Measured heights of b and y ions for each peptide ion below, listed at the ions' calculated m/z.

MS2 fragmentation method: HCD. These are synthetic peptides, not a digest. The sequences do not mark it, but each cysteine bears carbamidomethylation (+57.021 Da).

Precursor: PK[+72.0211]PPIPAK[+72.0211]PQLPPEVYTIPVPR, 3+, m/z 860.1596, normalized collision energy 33
175.119|3 "y1"
186.124|2 "y3²⁺"
272.172|4 "y2"
298.176|24 "b2"
351.713|1 "b6²⁺"
387.231|1 "b7²⁺"
395.229|4 "b3"
468.293|17 "y4"
487.289|2 "b8²⁺"
492.282|1 "b4"
535.816|1 "b9²⁺"
581.377|3 "y5"
585.830|5 "y10²⁺"
605.366|25 "b5"
634.356|57 "y11²⁺"
656.387|1 "b11²⁺"
682.425|6 "y6"
690.898|1 "y12²⁺"
702.419|1 "b6"
773.456|7 "b7"
803.454|2 "y14²⁺"
845.488|10 "y7"
903.512|1 "y15²⁺"
944.556|10 "y8"
973.572|34 "b8"
1073.599|5 "y9"
1092.625|1 "y19²⁺"
1141.151|1 "y20²⁺"
1170.652|21 "y10"
1198.683|3 "b10"
1267.704|100 "y11"
1311.767|7 "b11"
1380.789|8 "y12"
1508.847|1 "y13"
1605.900|16 "y14"

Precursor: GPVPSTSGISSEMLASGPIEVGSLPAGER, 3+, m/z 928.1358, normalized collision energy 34
155.081|20 "b2"
175.119|25 "y1"
254.150|13 "b3"
361.183|4 "y3"
438.235|5 "b5"
443.243|21 "y9²⁺"
529.273|69 "y5"
539.282|7 "b6"
626.314|4 "b7"
642.357|17 "y6"
683.336|6 "b8"
729.389|21 "y7"
786.410|100 "y8"
796.420|18 "b9"
885.479|45 "y9"
1014.521|52 "y10"
1099.527|22 "b12"
1127.605|8 "y11"
1224.658|40 "y12"
1230.567|25 "b13"
1281.680|20 "y13"
1343.651|6 "b14"
1368.712|24 "y14"
1414.688|4 "b15"
1439.749|13 "y15"
1558.742|7 "b17"

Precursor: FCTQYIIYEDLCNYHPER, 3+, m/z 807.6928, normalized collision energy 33
175.119|80 "y1"
308.106|31 "b2"
401.214|100 "y3"
409.154|9 "b3"
488.209|8 "y7²⁺"
538.273|25 "y4"
701.337|11 "y5"
748.317|15 "y11²⁺"
804.859|15 "y12²⁺"
815.379|22 "y6"
861.401|8 "y13²⁺"
975.410|22 "y7"
1057.486|7 "y16²⁺"
1088.494|16 "y8"
1089.507|13 "b8"
1203.521|30 "y9"
1332.564|36 "y10"
1333.577|22 "b10"
1495.627|41 "y11"
1608.711|20 "y12"

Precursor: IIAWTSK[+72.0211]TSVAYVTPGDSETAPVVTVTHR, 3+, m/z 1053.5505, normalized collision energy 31
175.119|19 "y1"
227.175|47 "b2"
298.213|51 "b3"
413.226|25 "y3"
454.769|9 "y8²⁺"
484.292|8 "b4"
487.271|3 "b8²⁺"
512.294|10 "y4"
530.787|2 "b9²⁺"
540.812|2 "y10²⁺"
580.322|3 "b10²⁺"
585.340|9 "b5"
613.342|23 "y5"
615.840|2 "b11²⁺"
672.372|1 "b6"
697.372|10 "b12²⁺"
706.362|1 "y13²⁺"
712.410|11 "y6"
783.400|100 "y15²⁺"
797.430|3 "b14²⁺"
833.923|43 "y16²⁺"
872.488|4 "b7"
874.467|6 "b16²⁺"
883.458|3 "y17²⁺"
908.531|75 "y8"
964.989|3 "y18²⁺"
973.535|4 "b8"
979.568|21 "y9"
1000.508|17 "y19²⁺"
1060.567|15 "b9"
1080.616|12 "y10"
1093.558|10 "y21²⁺"
1144.082|17 "y22²⁺"
1209.659|1 "y11"
1230.673|4 "b11"
1244.140|4 "y23²⁺"
1287.656|19 "y24²⁺"
1296.691|21 "y12"
1338.180|18 "y25²⁺"
1411.718|1 "y13"
1431.219|11 "y26²⁺"
1466.738|6 "y27²⁺"
1468.739|3 "y14"
1492.805|2 "b13"
1565.792|59 "y15"
1666.839|11 "y16"
1765.908|1 "y17"
1928.971|3 "y18"

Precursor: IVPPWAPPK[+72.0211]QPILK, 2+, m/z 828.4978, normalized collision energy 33
147.113|8 "y1"
213.160|7 "b2"
260.197|13 "y2"
310.213|1 "b3"
373.281|1 "y3"
407.265|1 "b4"
448.284|1 "y7²⁺"
470.334|19 "y4"
496.811|20 "y8²⁺"
532.329|2 "y9²⁺"
593.345|1 "b5"
598.392|2 "y5"
664.382|4 "b6"
673.895|9 "y11²⁺"
722.422|100 "y12²⁺"
798.508|2 "y6"
895.561|9 "y7"
992.614|84 "y8"
1063.651|17 "y9"
1249.730|8 "y10"
1346.783|10 "y11"
1443.836|5 "y12"

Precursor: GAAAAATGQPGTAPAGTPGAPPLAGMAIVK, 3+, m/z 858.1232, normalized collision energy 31
129.066|3 "b2"
147.113|12 "y1"
200.103|20 "b3"
246.181|12 "y2"
271.140|19 "b4"
342.177|29 "b5"
359.265|3 "y3"
413.214|22 "b6"
430.302|3 "y4"
450.273|11 "y9²⁺"
498.799|99 "y10²⁺"
514.262|14 "b7"
561.343|2 "y5"
571.283|8 "b8"
611.355|28 "y13²⁺"
618.364|10 "y6"
661.879|3 "y14²⁺"
689.401|9 "y7"
690.389|3 "y15²⁺"
699.342|16 "b9"
774.434|5 "y17²⁺"
796.395|2 "b10"
802.486|4 "y8"
809.953|2 "y18²⁺"
853.416|2 "b11"
899.538|28 "y9"
937.514|7 "y21²⁺"
954.464|3 "b12"
996.591|100 "y10"
1025.501|12 "b13"
1067.628|4 "y11"
1122.554|1 "b14"
1124.650|9 "y12"
1193.591|1 "b15"
1221.702|50 "y13"
1250.612|1 "b16"
1322.750|2 "y14"
1351.660|6 "b17"
1379.771|1 "y15"
1450.809|1 "y16"
1547.861|6 "y17"
1576.771|1 "b20"
1618.899|1 "y18"

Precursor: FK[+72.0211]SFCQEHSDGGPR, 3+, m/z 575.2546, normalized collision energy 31
165.100|7 "y3²⁺"
175.119|100 "y1"
272.172|15 "y2"
348.192|12 "b2"
386.215|21 "y4"
427.691|2 "y8²⁺"
435.224|8 "b3"
491.720|3 "y9²⁺"
500.216|1 "b7²⁺"
501.242|8 "y5"
582.292|1 "b4"
588.274|26 "y6"
725.333|16 "y7"
726.796|2 "b12²⁺"
854.375|6 "y8"
870.381|1 "b6"
982.434|9 "y9"
1142.464|1 "y10"

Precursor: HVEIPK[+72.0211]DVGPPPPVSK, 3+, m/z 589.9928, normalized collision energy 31
147.113|75 "y1"
234.145|9 "y2"
237.135|27 "b2"
240.134|4 "b4²⁺"
264.163|12 "y5²⁺"
312.689|4 "y6²⁺"
361.216|63 "y7²⁺"
366.177|34 "b3"
388.719|8 "b6²⁺"
389.727|5 "y8²⁺"
430.266|4 "y4"
439.261|1 "y9²⁺"
446.232|9 "b7²⁺"
479.261|100 "b4"
527.319|30 "y5"
576.314|1 "b5"
624.372|53 "y6"
645.359|2 "y12²⁺"
721.424|53 "y7"
776.430|20 "b6"
778.446|65 "y8"
811.433|5 "b15²⁺"
877.514|9 "y9"
891.457|58 "b7"
990.525|9 "b8"
992.541|11 "y10"